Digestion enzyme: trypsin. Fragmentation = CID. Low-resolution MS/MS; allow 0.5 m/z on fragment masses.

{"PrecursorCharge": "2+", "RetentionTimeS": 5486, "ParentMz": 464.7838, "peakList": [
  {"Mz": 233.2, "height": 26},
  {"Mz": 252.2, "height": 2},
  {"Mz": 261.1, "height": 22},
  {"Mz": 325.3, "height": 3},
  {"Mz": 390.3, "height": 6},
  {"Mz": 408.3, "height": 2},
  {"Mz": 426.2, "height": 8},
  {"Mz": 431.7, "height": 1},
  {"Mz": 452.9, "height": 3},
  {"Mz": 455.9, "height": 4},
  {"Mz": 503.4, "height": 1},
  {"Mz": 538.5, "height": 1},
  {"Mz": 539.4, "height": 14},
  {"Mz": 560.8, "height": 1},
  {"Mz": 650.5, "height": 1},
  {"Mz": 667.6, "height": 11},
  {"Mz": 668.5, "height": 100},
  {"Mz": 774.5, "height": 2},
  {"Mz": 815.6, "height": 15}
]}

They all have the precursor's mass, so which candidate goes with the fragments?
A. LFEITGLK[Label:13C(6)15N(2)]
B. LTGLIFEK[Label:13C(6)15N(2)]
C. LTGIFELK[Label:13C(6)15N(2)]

Answer: A (LFEITGLK[Label:13C(6)15N(2)]). Number of matched b and y ions: 10 for A, 4 for B and 3 for C.

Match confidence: 99%
Fragment assignments: {"668.5": "y6", "233.2": "a2", "261.1": "b2", "815.6": "y7", "539.4": "y5", "390.3": "b3", "455.9": "precursor-18^2+", "325.3": "y3", "774.5": "b7", "503.4": "b4", "650.5": "y6-18"}